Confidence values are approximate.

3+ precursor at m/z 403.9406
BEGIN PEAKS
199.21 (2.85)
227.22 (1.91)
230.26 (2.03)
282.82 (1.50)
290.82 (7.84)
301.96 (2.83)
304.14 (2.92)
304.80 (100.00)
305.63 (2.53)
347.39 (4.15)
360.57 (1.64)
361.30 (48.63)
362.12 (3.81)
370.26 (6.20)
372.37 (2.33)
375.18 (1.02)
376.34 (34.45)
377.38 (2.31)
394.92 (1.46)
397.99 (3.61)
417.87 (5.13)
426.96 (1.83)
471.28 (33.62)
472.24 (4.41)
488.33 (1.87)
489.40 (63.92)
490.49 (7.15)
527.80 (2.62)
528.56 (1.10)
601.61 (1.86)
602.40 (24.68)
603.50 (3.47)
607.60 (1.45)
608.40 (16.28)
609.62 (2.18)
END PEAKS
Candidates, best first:
1) [+229.1629]-AAVHLLK[+229.1629] [probable]
2) [+229.1629]-AAVHLIK[+229.1629] [outside chance]
Mass alone cannot separate the I and L versions.
Molecular formula: C51[13C]8H102N12[15N]2O12
Calculated mass: 1208.8011 Da
Intensity explained: 87%
Bonds covered: 5 of 6
Peaks accounted for for the first candidate: 376.34 y_1, 489.40 y_2, 602.40 y_3, 370.26 y_4^2+, 372.37 b_2, 471.28 b_3, 608.40 b_4, 304.80 b_4^2+, 361.30 b_5^2+, 417.87 b_6^2+, 377.38 y_1 isotope, 472.24 b_3 isotope, 490.49 y_2 isotope, 603.50 y_3 isotope

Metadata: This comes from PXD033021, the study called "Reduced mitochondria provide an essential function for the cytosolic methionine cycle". The sample was obtained from Paratrimastix pyriformis. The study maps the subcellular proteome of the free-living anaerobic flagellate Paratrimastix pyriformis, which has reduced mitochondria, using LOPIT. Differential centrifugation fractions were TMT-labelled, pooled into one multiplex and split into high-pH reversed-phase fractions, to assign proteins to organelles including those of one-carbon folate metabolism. Sample conditions: material: cells; tmt channels: differential centrifugation subcellular fractions (LOPIT). Protein cleavage by trypsin. Data were collected with CID fragmentation on Orbitrap Fusion. MS2 resolution: low (0.5 m/z tolerance).